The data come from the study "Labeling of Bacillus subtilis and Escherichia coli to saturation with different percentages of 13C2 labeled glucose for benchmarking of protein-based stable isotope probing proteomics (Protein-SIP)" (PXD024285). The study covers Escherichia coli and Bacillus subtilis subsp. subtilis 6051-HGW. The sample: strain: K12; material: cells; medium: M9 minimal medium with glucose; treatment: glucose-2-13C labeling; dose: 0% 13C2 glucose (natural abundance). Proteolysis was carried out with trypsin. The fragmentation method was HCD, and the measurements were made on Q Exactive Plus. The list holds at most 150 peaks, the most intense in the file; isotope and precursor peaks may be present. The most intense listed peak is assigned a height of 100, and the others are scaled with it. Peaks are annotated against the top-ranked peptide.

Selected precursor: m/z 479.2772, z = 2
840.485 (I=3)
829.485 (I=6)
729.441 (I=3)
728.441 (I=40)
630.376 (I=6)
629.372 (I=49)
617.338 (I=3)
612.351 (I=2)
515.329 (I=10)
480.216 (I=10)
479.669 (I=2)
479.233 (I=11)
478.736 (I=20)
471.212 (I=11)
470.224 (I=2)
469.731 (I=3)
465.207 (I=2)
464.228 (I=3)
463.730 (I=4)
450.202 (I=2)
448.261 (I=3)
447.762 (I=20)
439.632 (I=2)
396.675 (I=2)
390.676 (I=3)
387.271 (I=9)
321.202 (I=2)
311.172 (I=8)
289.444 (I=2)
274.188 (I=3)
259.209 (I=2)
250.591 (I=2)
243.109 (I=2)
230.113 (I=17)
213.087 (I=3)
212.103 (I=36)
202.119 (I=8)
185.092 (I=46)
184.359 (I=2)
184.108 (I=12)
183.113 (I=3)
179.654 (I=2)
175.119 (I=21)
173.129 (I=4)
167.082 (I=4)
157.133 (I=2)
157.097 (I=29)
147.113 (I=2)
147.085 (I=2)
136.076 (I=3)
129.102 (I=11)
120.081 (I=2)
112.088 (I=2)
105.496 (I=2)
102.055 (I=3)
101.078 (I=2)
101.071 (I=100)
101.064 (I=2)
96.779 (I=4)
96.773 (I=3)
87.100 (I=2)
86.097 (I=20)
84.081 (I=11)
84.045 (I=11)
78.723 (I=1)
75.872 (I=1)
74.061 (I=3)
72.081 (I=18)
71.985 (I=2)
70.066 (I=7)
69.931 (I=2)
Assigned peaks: 175.119 [y1], 274.188 [y2], 387.271 [y3], 515.329 [y4], 629.372 [y5], 728.441 [y6], 829.485 [y7], 230.113 [b2], 612.351 [y5-NH3], 212.103 [b2-H2O], 213.087 [b2-NH3], 311.172 [b3-H2O], 101.071 [a1], 202.119 [a2], 243.109 [int. NQ], 72.081 [imm(V)], 74.061 [imm(T)], 84.045 [imm(Q-NH3)], 86.097 [imm(L/I)], 112.088 [imm(R-NH3)], 87.100 [imm(L/I) M+1], 630.376 [y5 M+1], 729.441 [y6 M+1]
Likeliest peptide: QTVNQIVR
Probability: 75%
Measured neutral mass: 956.540 Da